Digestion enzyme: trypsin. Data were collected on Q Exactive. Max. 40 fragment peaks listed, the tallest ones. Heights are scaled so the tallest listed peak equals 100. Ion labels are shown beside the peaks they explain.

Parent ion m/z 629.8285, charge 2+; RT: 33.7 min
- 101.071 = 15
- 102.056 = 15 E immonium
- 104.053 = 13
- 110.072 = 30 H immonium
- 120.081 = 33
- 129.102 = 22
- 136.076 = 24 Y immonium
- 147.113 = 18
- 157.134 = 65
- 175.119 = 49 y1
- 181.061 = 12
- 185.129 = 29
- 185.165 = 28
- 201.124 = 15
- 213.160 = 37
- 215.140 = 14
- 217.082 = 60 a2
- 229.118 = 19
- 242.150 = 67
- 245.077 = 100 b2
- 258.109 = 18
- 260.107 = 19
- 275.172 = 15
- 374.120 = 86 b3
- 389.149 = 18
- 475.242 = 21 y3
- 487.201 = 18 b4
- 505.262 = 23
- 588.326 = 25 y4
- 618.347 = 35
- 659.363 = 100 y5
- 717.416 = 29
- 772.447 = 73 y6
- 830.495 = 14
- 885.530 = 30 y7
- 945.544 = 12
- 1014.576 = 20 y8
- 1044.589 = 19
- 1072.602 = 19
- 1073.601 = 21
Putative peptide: DEELIALYHR
P(correct): 50%
Also possible: DEELLALYHR (50%)
The sequence fits with Ile and with Leu.
Precursor neutral mass: 1257.642 Da
Likely co-fragmented peptide: ALGANLVLTEGAK, 2+, precursor 628.87. Ions: y1 (147.11), b2 (185.13), b3 (242.15), y3 (275.17), y5 (505.26), y6 (618.35), y7 (717.42), y8 (830.50), y11 (1072.60)